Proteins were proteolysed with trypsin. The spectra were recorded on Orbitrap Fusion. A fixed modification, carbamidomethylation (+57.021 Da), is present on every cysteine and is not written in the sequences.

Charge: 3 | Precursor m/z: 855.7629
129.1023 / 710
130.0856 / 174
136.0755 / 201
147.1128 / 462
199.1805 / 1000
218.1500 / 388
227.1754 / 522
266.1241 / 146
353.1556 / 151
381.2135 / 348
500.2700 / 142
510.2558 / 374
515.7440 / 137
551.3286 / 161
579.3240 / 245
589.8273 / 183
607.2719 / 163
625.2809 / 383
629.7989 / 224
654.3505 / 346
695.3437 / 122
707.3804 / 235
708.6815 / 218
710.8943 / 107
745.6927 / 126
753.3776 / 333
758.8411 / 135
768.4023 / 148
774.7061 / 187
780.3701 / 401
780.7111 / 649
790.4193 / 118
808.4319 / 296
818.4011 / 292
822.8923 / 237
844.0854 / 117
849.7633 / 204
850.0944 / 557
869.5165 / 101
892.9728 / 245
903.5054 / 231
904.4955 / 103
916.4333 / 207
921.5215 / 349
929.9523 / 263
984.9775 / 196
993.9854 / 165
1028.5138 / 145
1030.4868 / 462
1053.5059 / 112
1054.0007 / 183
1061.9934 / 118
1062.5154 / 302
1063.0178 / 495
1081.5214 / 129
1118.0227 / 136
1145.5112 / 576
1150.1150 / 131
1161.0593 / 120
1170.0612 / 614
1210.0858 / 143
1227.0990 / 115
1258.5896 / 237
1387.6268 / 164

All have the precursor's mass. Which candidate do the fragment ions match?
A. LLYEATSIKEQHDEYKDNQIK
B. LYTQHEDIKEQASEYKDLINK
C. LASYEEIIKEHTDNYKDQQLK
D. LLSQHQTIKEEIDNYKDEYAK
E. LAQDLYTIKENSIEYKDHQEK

Final answer: D, LLSQHQTIKEEIDNYKDEYAK. Matches among the b and y ions: 5 for A, 2 for B, 3 for C, 30 for D and 3 for E.

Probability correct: 99%
Fragment assignments: 129.1023: y1-H2O, 130.0856: y1-NH3, 136.0755: imm(Y), 147.1128: y1, 199.1805: a2, 218.1500: y2, 227.1754: b2, 266.1241: internal QH, 353.1556: internal SQH, 381.2135: y3, 500.2700: internal IKEE, 510.2558: y4, 515.7440: y8++, 551.3286: a5, 579.3240: b5, 589.8273: b10++, 607.2719: y5-H2O, 625.2809: y5, 629.7989: y10++, 654.3505: b11++, 707.3804: b6, 710.8943: b12++, 753.3776: y6, 758.8411: y12++, 768.4023: b13++, 780.3701: y19+++, 780.7111: y19+++ 13C, 790.4193: b7-H2O, 808.4319: b7, 822.8923: y13++, 849.7633: precursor-H2O+++, 850.0944: precursor-NH3+++, 903.5054: b8-H2O, 904.4955: b8-NH3, 916.4333: y7, 921.5215: b8, 929.9523: y15++, 984.9775: y16-H2O++, 993.9854: y16++, 1028.5138: b17++, 1030.4868: y8, 1053.5059: y17-H2O++, 1054.0007: y17-NH3++, 1062.5154: y17++, 1063.0178: y17++ 13C, 1118.0227: y18-NH3++, 1145.5112: y9, 1161.0593: y19-H2O++, 1170.0612: y19++, 1210.0858: b20++, 1258.5896: y10, 1387.6268: y11